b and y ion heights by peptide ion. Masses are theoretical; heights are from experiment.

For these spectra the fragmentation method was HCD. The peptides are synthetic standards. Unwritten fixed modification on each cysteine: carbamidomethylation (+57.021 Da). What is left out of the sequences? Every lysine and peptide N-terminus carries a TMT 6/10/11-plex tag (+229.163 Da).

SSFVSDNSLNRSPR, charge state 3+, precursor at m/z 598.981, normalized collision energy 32
175.119=12.0 y1
272.172=8.0 y2
317.202=4.0 b1
359.204=8.0 y3
371.720=2.0 y6^2
404.234=5.0 b2
415.236=8.0 y7^2
472.257=100.0 y8^2
529.771=2.0 y9^2
551.303=23.0 b3
573.286=3.0 y10^2
622.821=2.0 y11^2
650.371=16.0 b4
696.355=3.0 y12^2
718.870=6.0 b11^2
737.403=6.0 b5
739.871=5.0 y13^2
762.386=5.0 b12^2
810.913=7.0 b13^2
852.430=47.0 b6
943.507=2.0 y8
966.473=2.0 b7
1053.505=4.0 b8

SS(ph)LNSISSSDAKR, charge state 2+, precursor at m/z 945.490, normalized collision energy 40
175.119=52.0 y1
317.202=42.0 b1
484.201=5.0 b2
532.377=6.0 y2
603.414=100.0 y3
805.473=8.0 y5
892.505=9.0 y6
979.537=22.0 y7
1092.621=10.0 y8
1293.696=13.0 y10
1406.780=8.0 y11

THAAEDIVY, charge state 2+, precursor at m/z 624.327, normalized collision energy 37
182.081=4.0 y1
281.150=3.0 y2
305.679=12.0 b4^2
331.218=2.0 b1
370.200=13.0 b5^2
427.714=100.0 b6^2
468.277=11.0 b2
484.256=1.0 b7^2
539.314=10.0 b3
610.351=5.0 b4
739.394=4.0 b5
854.421=44.0 b6
967.505=5.0 b7

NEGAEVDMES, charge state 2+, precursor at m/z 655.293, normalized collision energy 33
106.050=4.0 y1
235.092=4.0 y2
344.213=3.0 b1
473.256=7.0 b2
530.277=10.0 b3
601.314=23.0 b4
730.357=65.0 b5
829.425=16.0 b6
944.452=100.0 b7
1075.493=13.0 b8